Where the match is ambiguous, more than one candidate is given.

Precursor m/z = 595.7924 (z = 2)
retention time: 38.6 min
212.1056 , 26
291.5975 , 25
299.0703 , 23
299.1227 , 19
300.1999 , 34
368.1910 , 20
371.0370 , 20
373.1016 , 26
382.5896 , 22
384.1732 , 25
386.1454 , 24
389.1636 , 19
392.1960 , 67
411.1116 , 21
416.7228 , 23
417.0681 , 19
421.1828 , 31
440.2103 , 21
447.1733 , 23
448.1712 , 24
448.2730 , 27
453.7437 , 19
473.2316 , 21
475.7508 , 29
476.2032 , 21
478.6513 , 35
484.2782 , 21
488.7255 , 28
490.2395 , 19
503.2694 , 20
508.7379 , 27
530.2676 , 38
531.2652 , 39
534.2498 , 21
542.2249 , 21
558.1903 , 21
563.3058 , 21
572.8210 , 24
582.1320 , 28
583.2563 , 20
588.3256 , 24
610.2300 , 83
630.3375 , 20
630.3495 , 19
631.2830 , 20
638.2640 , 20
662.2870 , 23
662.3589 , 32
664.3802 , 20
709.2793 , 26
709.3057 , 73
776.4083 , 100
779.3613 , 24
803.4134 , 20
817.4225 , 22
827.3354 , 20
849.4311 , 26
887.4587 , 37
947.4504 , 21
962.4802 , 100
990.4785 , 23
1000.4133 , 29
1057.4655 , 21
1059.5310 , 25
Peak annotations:
448.2730 y4
563.3058 y5 +D
662.3589 y6 +V
776.4083 y7 +N
962.4802 y8 +W
1059.5310 y9 +P
530.2676 y9++
473.2316 y8-NH3++
827.3354 b7-NH3
Candidate: MPWNVDTLSK - confident
PTMs: none | Precursor mass error: -8.3 ppm | Intensity explained: 21% | Neutral mass: 1189.570 Da

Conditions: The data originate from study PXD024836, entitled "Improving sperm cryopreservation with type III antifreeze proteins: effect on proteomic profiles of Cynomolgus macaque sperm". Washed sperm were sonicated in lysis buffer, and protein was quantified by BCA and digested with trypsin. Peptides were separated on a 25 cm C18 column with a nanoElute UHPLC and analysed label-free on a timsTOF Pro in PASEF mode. Experimental condition: organism: Macaca fascicularis; material: sperm. Peptides were produced with trypsin as the protease. Instrument of acquisition: timsTOF Pro.